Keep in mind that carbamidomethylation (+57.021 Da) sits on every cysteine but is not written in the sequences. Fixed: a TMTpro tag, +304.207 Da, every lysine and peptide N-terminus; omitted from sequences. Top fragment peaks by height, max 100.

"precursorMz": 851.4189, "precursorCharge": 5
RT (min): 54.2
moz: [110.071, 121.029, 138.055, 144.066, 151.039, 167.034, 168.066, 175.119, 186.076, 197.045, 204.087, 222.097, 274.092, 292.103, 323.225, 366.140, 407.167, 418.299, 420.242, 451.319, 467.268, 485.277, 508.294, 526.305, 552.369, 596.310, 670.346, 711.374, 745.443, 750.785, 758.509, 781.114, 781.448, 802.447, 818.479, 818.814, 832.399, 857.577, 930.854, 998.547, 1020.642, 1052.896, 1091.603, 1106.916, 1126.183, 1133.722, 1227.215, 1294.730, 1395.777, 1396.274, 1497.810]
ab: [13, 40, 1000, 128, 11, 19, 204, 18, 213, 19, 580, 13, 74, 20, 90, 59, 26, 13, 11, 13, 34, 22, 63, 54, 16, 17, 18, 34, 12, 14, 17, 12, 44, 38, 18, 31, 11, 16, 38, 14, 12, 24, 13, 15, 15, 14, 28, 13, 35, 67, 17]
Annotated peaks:
110.071	imm(H)
138.055	HexNAc fragment
144.066	HexNAc fragment
168.066	HexNAc-2H2O
186.076	HexNAc-H2O
204.087	HexNAc
274.092	NeuAc-H2O
292.103	NeuAc
366.140	HexHexNAc
418.299	b1
451.319	y1
552.369	y2
750.785	Y0(3+)
758.509	b4
818.479	Y1(3+)
818.814	Y1(3+) isotope
857.577	b5
1020.642	b6
1133.722	b7
1227.215	Y1(2+)
Sequence: LLQVVYLHSNN[Glycan:HexNAc3Hex5NeuAc2]ITK isolated at M+1 - good, 90%
Modified residues: an N-glycan of composition HexNAc3Hex5NeuAc2 on N11
Matched intensity: 74%
Bond coverage: 7 of 13
Species: Homo sapiens
Measured neutral mass: 4252.058 Da (M+1 peak)

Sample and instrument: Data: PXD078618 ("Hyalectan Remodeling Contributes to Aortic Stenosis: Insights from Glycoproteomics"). The origin of the sample is Homo sapiens. Recorded for this sample: material: aortic valve leaflet; extract: guanidine HCl extract, glycopeptide enriched (HILIC-Z); multiplexed groups: control valve, noncalcified and calcified regions of diseased valve, pooled reference. The digesting enzyme was trypsin. Fragmentation: HCD; instrument: Orbitrap Ascend.